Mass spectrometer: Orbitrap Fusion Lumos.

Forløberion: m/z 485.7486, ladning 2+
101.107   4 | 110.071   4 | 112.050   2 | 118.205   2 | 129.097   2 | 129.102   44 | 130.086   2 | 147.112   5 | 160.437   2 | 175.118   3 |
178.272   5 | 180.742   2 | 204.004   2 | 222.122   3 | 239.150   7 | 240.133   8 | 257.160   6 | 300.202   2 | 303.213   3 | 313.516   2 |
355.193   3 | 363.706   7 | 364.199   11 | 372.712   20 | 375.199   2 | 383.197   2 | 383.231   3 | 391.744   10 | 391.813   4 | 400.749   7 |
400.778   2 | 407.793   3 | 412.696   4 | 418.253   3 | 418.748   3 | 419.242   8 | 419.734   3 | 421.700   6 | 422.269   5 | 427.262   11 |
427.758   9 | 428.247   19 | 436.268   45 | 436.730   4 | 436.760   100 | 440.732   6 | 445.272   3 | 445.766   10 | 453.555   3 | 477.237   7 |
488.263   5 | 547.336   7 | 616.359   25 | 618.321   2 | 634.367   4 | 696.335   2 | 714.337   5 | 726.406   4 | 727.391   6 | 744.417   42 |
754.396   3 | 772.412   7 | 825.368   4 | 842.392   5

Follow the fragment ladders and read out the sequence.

For precursor m/z 485.7486 and charge 2+: neutral mass 969.483 Da.

y series from the C-terminal end, starting value H2O + H+ (19.018):
y1 147.112: +128.094 = K
y2 303.213: +156.101 = R
y4 547.336: +244.123 = a mass that would fit F + P, or L/I + M
y5 714.337: +167.001 = S(+79.97)
y6 842.392: +128.055 = Q
How far from the last y ion to MH+? 128.10 = K

Combined: KQS(ph)[244.123]RK. These steps give only the mass of each gap.

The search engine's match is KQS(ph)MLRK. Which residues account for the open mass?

244.123 Da is ML, whose residues add up to 244.125.
The whole peptide comes to 969.483 Da, against 969.483 measured.

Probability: 99%
Peak identities: 101.107 (a1) | 129.102 (y1-18) | 130.086 (y1-17) | 147.112 (y1) | 239.150 (b2-18) | 240.133 (b2-17) | 257.160 (b2) | 303.213 (y2) | 363.706 (b6-98^2) | 372.712 (y6-98^2) | 412.696 (b6^2) | 421.700 (y6^2) | 436.760 (precursor-98^2) | 477.237 (precursor-17^2) | 547.336 (y4) | 616.359 (y5-98) | 714.337 (y5) | 726.406 (b6-98) | 744.417 (y6-98) | 825.368 (y6-17) | 842.392 (y6)